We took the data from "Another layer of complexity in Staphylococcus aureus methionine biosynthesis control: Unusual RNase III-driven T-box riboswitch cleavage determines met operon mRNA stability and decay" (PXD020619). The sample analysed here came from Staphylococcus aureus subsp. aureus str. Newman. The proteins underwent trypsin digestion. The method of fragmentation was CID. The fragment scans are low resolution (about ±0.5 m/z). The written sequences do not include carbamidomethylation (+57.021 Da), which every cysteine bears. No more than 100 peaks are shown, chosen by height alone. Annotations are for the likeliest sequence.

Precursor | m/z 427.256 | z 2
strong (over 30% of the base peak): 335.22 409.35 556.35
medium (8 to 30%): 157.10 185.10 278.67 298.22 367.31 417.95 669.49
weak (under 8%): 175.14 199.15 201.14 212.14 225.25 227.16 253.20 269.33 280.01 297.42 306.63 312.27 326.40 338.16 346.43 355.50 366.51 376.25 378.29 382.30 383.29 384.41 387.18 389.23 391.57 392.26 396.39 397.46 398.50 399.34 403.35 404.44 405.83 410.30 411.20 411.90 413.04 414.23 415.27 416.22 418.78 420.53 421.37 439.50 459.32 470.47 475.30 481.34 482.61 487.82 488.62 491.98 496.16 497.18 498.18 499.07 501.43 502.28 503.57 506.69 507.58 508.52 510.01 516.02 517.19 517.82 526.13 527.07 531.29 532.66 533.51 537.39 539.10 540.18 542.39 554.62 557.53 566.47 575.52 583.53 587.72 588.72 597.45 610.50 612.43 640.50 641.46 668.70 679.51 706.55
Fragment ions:
ion	m/z
a2 or y1-H2O	157.10
b2	185.10
y4++	278.67
b3	298.22
y5++	335.22
a4	367.31
y3	459.32
y4	556.35
y4 isotope	557.53
y5	669.49
b6	679.51
Peptide matches:
#1 AILPFHR - very high
Chemical formula: C41H64N12O8
Theoretical neutral mass: 852.4970 Da
Explained intensity: 57%
Protein: Homoserine dehydrogenase (metL, A0A0H3K8E1)
Location: 377-383
Taxon: Staphylococcus aureus
Neutral mass: 852.497 Da